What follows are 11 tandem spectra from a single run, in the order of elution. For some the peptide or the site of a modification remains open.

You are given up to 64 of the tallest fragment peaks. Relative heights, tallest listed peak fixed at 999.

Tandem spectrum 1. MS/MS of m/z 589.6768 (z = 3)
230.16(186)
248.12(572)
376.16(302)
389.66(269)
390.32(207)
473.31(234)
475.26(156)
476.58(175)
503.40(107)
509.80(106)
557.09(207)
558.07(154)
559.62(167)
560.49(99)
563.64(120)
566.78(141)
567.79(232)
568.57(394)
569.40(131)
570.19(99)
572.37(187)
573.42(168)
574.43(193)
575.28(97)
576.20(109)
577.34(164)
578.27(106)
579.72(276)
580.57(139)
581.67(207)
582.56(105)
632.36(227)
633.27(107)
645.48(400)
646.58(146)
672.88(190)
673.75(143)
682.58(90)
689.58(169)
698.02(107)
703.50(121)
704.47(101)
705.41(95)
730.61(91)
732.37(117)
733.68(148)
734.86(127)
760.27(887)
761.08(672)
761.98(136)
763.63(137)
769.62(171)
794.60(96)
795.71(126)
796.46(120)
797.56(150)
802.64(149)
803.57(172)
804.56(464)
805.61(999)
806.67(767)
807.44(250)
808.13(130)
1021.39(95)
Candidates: not identified

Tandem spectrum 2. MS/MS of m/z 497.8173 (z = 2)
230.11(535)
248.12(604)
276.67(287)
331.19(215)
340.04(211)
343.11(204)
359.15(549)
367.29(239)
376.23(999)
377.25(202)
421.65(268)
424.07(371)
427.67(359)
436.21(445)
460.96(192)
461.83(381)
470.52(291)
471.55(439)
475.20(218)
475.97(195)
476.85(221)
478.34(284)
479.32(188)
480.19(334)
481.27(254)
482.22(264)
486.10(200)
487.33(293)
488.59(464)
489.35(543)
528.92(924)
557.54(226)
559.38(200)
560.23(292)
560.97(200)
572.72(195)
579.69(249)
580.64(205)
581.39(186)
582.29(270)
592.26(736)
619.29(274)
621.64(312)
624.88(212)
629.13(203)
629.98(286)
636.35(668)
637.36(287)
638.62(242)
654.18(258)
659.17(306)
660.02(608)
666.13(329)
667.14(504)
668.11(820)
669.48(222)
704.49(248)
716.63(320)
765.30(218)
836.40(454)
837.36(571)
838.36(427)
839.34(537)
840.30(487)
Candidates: no confident match

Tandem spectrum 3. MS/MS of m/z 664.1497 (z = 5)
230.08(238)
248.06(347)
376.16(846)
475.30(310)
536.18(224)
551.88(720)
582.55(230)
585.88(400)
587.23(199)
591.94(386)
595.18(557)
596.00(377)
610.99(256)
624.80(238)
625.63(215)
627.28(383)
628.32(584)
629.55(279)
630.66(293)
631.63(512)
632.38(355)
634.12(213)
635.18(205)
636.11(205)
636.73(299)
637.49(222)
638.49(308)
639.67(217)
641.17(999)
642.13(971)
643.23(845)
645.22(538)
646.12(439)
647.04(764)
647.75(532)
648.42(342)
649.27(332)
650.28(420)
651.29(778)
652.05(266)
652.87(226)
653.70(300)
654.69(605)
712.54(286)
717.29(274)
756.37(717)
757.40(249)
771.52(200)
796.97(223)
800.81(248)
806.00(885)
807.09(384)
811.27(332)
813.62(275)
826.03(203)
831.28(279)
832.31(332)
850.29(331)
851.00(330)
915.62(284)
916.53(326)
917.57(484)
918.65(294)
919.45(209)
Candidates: none found

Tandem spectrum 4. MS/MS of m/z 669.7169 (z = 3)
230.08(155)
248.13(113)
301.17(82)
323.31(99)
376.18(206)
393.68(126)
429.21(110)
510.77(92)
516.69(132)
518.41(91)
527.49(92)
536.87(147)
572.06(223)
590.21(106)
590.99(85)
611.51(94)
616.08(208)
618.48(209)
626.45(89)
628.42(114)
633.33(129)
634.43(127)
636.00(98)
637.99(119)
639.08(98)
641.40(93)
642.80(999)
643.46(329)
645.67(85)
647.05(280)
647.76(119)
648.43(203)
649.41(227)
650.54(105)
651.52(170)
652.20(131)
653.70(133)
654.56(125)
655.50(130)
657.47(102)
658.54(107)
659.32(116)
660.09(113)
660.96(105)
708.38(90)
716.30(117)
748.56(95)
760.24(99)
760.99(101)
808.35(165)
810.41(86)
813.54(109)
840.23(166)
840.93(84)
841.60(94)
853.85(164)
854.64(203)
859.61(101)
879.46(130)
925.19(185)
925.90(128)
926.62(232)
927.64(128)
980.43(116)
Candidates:
1. [+229.1629]-APSMVAAAVTYSK[+229.1629]PR - 75%
Interpreted peaks:
230.08(155) [n/a]
248.13(113) [n/a]
301.17(82) [b1]
323.31(99) [n/a]
376.18(206) [n/a]
393.68(126) [n/a]
429.21(110) [b7++]
510.77(92) [n/a]
516.69(132) [n/a]
518.41(91) [n/a]
527.49(92) [n/a]
536.87(147) [n/a]
572.06(223) [n/a]
590.21(106) [n/a]
590.99(85) [n/a]
611.51(94) [y9++ or y3-H2O]
616.08(208) [n/a]
618.48(209) [n/a]
626.45(89) [n/a]
628.42(114) [n/a]
633.33(129) [n/a]
634.43(127) [n/a]
636.00(98) [n/a]
637.99(119) [n/a]
639.08(98) [n/a]
641.40(93) [n/a]
642.80(999) [n/a]
643.46(329) [n/a]
645.67(85) [n/a]
647.05(280) [y10++]
647.76(119) [n/a]
648.43(203) [n/a]
649.41(227) [n/a]
650.54(105) [n/a]
651.52(170) [n/a]
652.20(131) [n/a]
653.70(133) [n/a]
654.56(125) [n/a]
655.50(130) [n/a]
657.47(102) [n/a]
658.54(107) [n/a]
659.32(116) [n/a]
660.09(113) [n/a]
660.96(105) [n/a]
708.38(90) [n/a]
716.30(117) [y4]
748.56(95) [n/a]
760.24(99) [n/a]
760.99(101) [n/a]
808.35(165) [n/a]
810.41(86) [n/a]
813.54(109) [n/a]
840.23(166) [n/a]
840.93(84) [n/a]
841.60(94) [n/a]
853.85(164) [n/a]
854.64(203) [n/a]
859.61(101) [n/a]
879.46(130) [y5]
925.19(185) [n/a]
925.90(128) [n/a]
926.62(232) [n/a]
927.64(128) [n/a]
980.43(116) [y6]

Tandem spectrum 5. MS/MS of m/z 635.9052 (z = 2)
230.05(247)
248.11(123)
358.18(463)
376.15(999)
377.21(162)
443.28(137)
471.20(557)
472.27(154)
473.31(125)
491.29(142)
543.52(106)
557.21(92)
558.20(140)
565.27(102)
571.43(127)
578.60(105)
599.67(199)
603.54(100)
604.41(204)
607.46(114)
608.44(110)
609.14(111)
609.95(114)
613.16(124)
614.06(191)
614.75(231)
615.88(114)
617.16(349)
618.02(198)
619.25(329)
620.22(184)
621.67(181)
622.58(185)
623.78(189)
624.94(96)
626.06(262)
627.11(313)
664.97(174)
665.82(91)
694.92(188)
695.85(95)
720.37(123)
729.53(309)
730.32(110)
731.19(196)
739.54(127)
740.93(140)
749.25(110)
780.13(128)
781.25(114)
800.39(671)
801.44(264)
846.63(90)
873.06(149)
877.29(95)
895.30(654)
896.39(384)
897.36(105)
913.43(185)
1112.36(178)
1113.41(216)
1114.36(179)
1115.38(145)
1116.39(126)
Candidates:
1. [+229.1629]-QLPVLDK[+229.1629] - 65%
Interpreted peaks:
230.05(247) [n/a]
248.11(123) [n/a]
358.18(463) [b1]
376.15(999) [y1]
377.21(162) [y1 isotope]
443.28(137) [a2]
471.20(557) [b2]
472.27(154) [b2 isotope]
473.31(125) [n/a]
491.29(142) [y2]
543.52(106) [n/a]
557.21(92) [n/a]
558.20(140) [n/a]
565.27(102) [n/a]
571.43(127) [n/a]
578.60(105) [n/a]
599.67(199) [n/a]
603.54(100) [n/a]
604.41(204) [y3]
607.46(114) [n/a]
608.44(110) [n/a]
609.14(111) [n/a]
609.95(114) [n/a]
613.16(124) [n/a]
614.06(191) [n/a]
614.75(231) [n/a]
615.88(114) [n/a]
617.16(349) [n/a]
618.02(198) [n/a]
619.25(329) [n/a]
620.22(184) [n/a]
621.67(181) [n/a]
622.58(185) [n/a]
623.78(189) [n/a]
624.94(96) [n/a]
626.06(262) [n/a]
627.11(313) [p-H2O++]
664.97(174) [n/a]
665.82(91) [n/a]
694.92(188) [n/a]
695.85(95) [n/a]
720.37(123) [n/a]
729.53(309) [n/a]
730.32(110) [n/a]
731.19(196) [n/a]
739.54(127) [n/a]
740.93(140) [n/a]
749.25(110) [n/a]
780.13(128) [n/a]
781.25(114) [n/a]
800.39(671) [y5]
801.44(264) [y5 isotope]
846.63(90) [n/a]
873.06(149) [n/a]
877.29(95) [n/a]
895.30(654) [b6]
896.39(384) [b6 isotope]
897.36(105) [n/a]
913.43(185) [y6]
1112.36(178) [n/a]
1113.41(216) [n/a]
1114.36(179) [n/a]
1115.38(145) [n/a]
1116.39(126) [n/a]

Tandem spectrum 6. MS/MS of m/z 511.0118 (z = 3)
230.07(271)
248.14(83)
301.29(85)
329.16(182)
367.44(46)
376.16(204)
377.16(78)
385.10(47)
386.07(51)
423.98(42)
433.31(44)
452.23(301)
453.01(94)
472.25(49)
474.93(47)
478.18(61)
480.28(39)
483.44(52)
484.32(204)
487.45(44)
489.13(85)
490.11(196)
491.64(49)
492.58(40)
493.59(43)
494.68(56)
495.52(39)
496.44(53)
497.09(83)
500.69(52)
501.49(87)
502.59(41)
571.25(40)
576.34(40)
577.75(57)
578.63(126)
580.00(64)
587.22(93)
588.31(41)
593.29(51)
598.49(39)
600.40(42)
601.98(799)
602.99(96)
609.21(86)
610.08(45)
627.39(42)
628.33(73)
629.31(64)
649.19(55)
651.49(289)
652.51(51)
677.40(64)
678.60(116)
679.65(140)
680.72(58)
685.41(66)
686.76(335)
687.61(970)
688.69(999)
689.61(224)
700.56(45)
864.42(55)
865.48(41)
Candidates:
1. [+229.1629]-VWIGIK[+229.1629]K[+229.1629] - 65%
Interpreted peaks:
230.07(271) [n/a]
248.14(83) [n/a]
301.29(85) [a1]
329.16(182) [b1]
367.44(46) [n/a]
376.16(204) [y1]
377.16(78) [n/a]
385.10(47) [n/a]
386.07(51) [n/a]
423.98(42) [n/a]
433.31(44) [n/a]
452.23(301) [y4++]
453.01(94) [n/a]
472.25(49) [n/a]
474.93(47) [n/a]
478.18(61) [n/a]
480.28(39) [n/a]
483.44(52) [n/a]
484.32(204) [n/a]
487.45(44) [n/a]
489.13(85) [n/a]
490.11(196) [n/a]
491.64(49) [n/a]
492.58(40) [n/a]
493.59(43) [n/a]
494.68(56) [n/a]
495.52(39) [n/a]
496.44(53) [n/a]
497.09(83) [n/a]
500.69(52) [n/a]
501.49(87) [n/a]
502.59(41) [n/a]
571.25(40) [n/a]
576.34(40) [n/a]
577.75(57) [n/a]
578.63(126) [b6++]
580.00(64) [n/a]
587.22(93) [n/a]
588.31(41) [n/a]
593.29(51) [n/a]
598.49(39) [n/a]
600.40(42) [a3]
601.98(799) [y6++]
602.99(96) [n/a]
609.21(86) [n/a]
610.08(45) [n/a]
627.39(42) [n/a]
628.33(73) [b3]
629.31(64) [n/a]
649.19(55) [n/a]
651.49(289) [n/a]
652.51(51) [n/a]
677.40(64) [n/a]
678.60(116) [n/a]
679.65(140) [n/a]
680.72(58) [n/a]
685.41(66) [b4]
686.76(335) [n/a]
687.61(970) [n/a]
688.69(999) [n/a]
689.61(224) [n/a]
700.56(45) [n/a]
864.42(55) [n/a]
865.48(41) [n/a]

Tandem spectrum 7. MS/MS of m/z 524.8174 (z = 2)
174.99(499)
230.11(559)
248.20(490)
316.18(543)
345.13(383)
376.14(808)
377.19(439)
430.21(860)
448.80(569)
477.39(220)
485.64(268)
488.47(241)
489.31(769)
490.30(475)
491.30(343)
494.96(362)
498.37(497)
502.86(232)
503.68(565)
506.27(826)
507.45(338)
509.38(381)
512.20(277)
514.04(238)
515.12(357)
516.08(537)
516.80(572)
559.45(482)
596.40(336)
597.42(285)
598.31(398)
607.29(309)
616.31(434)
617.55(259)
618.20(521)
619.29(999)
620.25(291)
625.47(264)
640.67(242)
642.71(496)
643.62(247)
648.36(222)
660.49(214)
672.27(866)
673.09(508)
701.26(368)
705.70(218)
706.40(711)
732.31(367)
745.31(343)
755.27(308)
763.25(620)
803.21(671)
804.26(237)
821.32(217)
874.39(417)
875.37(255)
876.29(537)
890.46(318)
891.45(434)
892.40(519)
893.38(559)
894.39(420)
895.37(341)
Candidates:
1. [+229.1629]-FIEIAAR - 85%
Interpreted peaks:
174.99(499) [y1]
230.11(559) [n/a]
248.20(490) [n/a]
316.18(543) [n/a]
345.13(383) [n/a]
376.14(808) [n/a]
377.19(439) [n/a]
430.21(860) [y4]
448.80(569) [n/a]
477.39(220) [n/a]
485.64(268) [n/a]
488.47(241) [n/a]
489.31(769) [n/a]
490.30(475) [n/a]
491.30(343) [n/a]
494.96(362) [n/a]
498.37(497) [n/a]
502.86(232) [n/a]
503.68(565) [n/a]
506.27(826) [n/a]
507.45(338) [n/a]
509.38(381) [n/a]
512.20(277) [n/a]
514.04(238) [n/a]
515.12(357) [n/a]
516.08(537) [p-H2O++]
516.80(572) [n/a]
559.45(482) [n/a]
596.40(336) [n/a]
597.42(285) [n/a]
598.31(398) [n/a]
607.29(309) [n/a]
616.31(434) [n/a]
617.55(259) [n/a]
618.20(521) [n/a]
619.29(999) [b3]
620.25(291) [b3 isotope]
625.47(264) [n/a]
640.67(242) [n/a]
642.71(496) [n/a]
643.62(247) [n/a]
648.36(222) [n/a]
660.49(214) [n/a]
672.27(866) [y6]
673.09(508) [n/a]
701.26(368) [n/a]
705.70(218) [n/a]
706.40(711) [n/a]
732.31(367) [b4]
745.31(343) [n/a]
755.27(308) [n/a]
763.25(620) [n/a]
803.21(671) [n/a]
804.26(237) [n/a]
821.32(217) [n/a]
874.39(417) [b6]
875.37(255) [b6 isotope]
876.29(537) [n/a]
890.46(318) [n/a]
891.45(434) [n/a]
892.40(519) [n/a]
893.38(559) [n/a]
894.39(420) [n/a]
895.37(341) [n/a]

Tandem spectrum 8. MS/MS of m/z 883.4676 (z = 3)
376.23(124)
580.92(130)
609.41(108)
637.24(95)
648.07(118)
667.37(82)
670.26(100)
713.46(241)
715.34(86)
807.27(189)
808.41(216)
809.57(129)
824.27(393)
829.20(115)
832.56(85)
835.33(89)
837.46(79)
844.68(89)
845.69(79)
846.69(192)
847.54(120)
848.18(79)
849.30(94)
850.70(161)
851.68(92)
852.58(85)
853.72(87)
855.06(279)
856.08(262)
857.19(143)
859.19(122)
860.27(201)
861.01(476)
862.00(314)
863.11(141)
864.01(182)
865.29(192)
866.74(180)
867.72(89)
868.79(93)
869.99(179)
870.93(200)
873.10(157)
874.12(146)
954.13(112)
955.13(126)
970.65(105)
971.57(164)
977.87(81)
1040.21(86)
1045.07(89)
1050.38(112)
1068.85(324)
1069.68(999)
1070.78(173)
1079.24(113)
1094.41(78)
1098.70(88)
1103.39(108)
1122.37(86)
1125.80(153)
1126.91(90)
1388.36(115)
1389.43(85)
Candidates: none found

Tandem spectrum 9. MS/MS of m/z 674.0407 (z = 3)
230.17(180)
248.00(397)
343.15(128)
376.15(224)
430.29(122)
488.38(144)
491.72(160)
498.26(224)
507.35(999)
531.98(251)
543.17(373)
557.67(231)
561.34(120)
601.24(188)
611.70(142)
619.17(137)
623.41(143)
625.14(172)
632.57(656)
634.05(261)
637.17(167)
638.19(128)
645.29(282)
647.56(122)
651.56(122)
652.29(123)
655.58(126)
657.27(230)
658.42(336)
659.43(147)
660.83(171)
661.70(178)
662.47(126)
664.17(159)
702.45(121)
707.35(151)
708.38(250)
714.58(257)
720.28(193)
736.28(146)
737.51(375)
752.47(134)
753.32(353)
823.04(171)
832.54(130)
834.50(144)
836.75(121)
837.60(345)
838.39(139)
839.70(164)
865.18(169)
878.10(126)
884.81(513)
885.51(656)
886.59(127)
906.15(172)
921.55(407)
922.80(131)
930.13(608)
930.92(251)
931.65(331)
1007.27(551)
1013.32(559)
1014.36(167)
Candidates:
1. [+229.1629]-ILYTWTPGTLLHYGR - 30%
Interpreted peaks:
230.17(180) [n/a]
248.00(397) [n/a]
343.15(128) [b1]
376.15(224) [n/a]
430.29(122) [y7++]
488.38(144) [n/a]
491.72(160) [n/a]
498.26(224) [n/a]
507.35(999) [y9++]
531.98(251) [y4]
543.17(373) [n/a]
557.67(231) [y10++]
561.34(120) [n/a]
601.24(188) [b3-H2O]
611.70(142) [n/a]
619.17(137) [b3]
623.41(143) [n/a]
625.14(172) [n/a]
632.57(656) [n/a]
634.05(261) [n/a]
637.17(167) [n/a]
638.19(128) [n/a]
645.29(282) [y5]
647.56(122) [n/a]
651.56(122) [n/a]
652.29(123) [n/a]
655.58(126) [n/a]
657.27(230) [n/a]
658.42(336) [n/a]
659.43(147) [n/a]
660.83(171) [n/a]
661.70(178) [n/a]
662.47(126) [n/a]
664.17(159) [n/a]
702.45(121) [n/a]
707.35(151) [n/a]
708.38(250) [n/a]
714.58(257) [n/a]
720.28(193) [b4]
736.28(146) [n/a]
737.51(375) [n/a]
752.47(134) [n/a]
753.32(353) [n/a]
823.04(171) [n/a]
832.54(130) [n/a]
834.50(144) [n/a]
836.75(121) [n/a]
837.60(345) [n/a]
838.39(139) [n/a]
839.70(164) [y14++]
865.18(169) [n/a]
878.10(126) [n/a]
884.81(513) [n/a]
885.51(656) [n/a]
886.59(127) [n/a]
906.15(172) [b5]
921.55(407) [n/a]
922.80(131) [n/a]
930.13(608) [n/a]
930.92(251) [n/a]
931.65(331) [n/a]
1007.27(551) [b6]
1013.32(559) [y9]
1014.36(167) [y9 isotope]

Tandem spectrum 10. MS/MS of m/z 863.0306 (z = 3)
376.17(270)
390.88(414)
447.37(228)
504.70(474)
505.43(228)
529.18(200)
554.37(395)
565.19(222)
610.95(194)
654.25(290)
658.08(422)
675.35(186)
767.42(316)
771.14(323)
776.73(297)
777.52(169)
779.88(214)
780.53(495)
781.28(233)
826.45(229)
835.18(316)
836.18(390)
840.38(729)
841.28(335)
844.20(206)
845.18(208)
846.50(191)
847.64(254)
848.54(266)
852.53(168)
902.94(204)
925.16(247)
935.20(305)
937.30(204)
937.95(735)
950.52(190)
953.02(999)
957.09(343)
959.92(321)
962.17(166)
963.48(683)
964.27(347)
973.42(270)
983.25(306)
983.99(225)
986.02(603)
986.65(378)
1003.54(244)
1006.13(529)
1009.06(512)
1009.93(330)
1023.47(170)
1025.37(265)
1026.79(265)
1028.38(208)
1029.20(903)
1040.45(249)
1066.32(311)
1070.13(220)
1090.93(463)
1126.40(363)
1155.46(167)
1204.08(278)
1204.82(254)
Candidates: unassigned

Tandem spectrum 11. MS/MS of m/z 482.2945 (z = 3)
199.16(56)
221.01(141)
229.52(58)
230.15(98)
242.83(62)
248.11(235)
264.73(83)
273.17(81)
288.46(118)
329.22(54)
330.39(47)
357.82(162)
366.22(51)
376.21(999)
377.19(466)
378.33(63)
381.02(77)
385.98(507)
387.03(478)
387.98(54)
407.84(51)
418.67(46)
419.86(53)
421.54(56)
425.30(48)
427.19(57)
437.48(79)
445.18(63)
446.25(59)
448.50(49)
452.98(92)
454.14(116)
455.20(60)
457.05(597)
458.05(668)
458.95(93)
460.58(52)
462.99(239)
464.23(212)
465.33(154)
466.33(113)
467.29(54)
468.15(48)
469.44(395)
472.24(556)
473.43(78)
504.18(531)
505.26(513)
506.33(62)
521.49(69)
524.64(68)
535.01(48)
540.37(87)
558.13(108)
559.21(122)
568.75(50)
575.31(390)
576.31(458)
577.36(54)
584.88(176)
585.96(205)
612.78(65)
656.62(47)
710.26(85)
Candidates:
1. [+229.1629]-TSSPLGPLSK[+229.1629] - 60%
Interpreted peaks:
199.16(56) [n/a]
221.01(141) [n/a]
229.52(58) [n/a]
230.15(98) [n/a]
242.83(62) [n/a]
248.11(235) [n/a]
264.73(83) [n/a]
273.17(81) [n/a]
288.46(118) [n/a]
329.22(54) [n/a]
330.39(47) [n/a]
357.82(162) [n/a]
366.22(51) [n/a]
376.21(999) [y1]
377.19(466) [n/a]
378.33(63) [n/a]
381.02(77) [n/a]
385.98(507) [n/a]
387.03(478) [n/a]
387.98(54) [n/a]
407.84(51) [n/a]
418.67(46) [n/a]
419.86(53) [n/a]
421.54(56) [n/a]
425.30(48) [n/a]
427.19(57) [n/a]
437.48(79) [n/a]
445.18(63) [n/a]
446.25(59) [n/a]
448.50(49) [n/a]
452.98(92) [n/a]
454.14(116) [n/a]
455.20(60) [n/a]
457.05(597) [n/a]
458.05(668) [n/a]
458.95(93) [n/a]
460.58(52) [n/a]
462.99(239) [n/a]
464.23(212) [n/a]
465.33(154) [n/a]
466.33(113) [n/a]
467.29(54) [n/a]
468.15(48) [n/a]
469.44(395) [n/a]
472.24(556) [n/a]
473.43(78) [n/a]
504.18(531) [n/a]
505.26(513) [n/a]
506.33(62) [n/a]
521.49(69) [n/a]
524.64(68) [n/a]
535.01(48) [n/a]
540.37(87) [n/a]
558.13(108) [n/a]
559.21(122) [y3-NH3]
568.75(50) [n/a]
575.31(390) [n/a]
576.31(458) [y3]
577.36(54) [y3 isotope]
584.88(176) [n/a]
585.96(205) [n/a]
612.78(65) [n/a]
656.62(47) [n/a]
710.26(85) [n/a]

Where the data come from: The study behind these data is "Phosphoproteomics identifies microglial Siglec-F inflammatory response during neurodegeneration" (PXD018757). In terms of species, the sample is from Mus musculus. Conditions of this sample: method: TMT labelled, phosphopeptide enrichment, LC-MS/MS. The digestion used trypsin. Fragmentation: CID. MS2 resolution: low (0.5 m/z tolerance).